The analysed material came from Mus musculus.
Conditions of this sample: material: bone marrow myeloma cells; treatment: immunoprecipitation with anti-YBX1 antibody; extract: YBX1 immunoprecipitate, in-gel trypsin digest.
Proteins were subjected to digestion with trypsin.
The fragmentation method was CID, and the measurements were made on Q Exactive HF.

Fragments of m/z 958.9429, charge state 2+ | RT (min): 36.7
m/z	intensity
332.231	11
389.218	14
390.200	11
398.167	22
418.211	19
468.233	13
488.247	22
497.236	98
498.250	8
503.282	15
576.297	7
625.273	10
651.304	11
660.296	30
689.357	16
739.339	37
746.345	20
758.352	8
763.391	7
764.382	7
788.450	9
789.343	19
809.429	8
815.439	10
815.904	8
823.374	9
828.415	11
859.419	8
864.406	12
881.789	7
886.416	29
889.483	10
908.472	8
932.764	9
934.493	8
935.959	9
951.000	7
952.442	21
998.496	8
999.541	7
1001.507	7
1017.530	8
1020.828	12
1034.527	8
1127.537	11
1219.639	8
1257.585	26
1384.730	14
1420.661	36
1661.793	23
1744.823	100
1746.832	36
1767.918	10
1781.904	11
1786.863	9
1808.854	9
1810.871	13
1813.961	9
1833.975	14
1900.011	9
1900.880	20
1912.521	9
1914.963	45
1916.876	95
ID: GDPQVYEELFSYAC[Propionamide]PK - 0.65
Observed mass: 1915.871 Da
Fragment matches:
- 390.20: internal-ELF
- 398.17: b4
- 418.21: y3
- 488.25: internal-PQVY
- 497.24: b5
- 660.30: b6
- 739.34: y6
- 789.34: b7
- 864.41: y14-17^2
- 886.42: y7
- 1257.59: y10
- 1420.66: y11
- 1744.82: y14
- 1916.88: precursor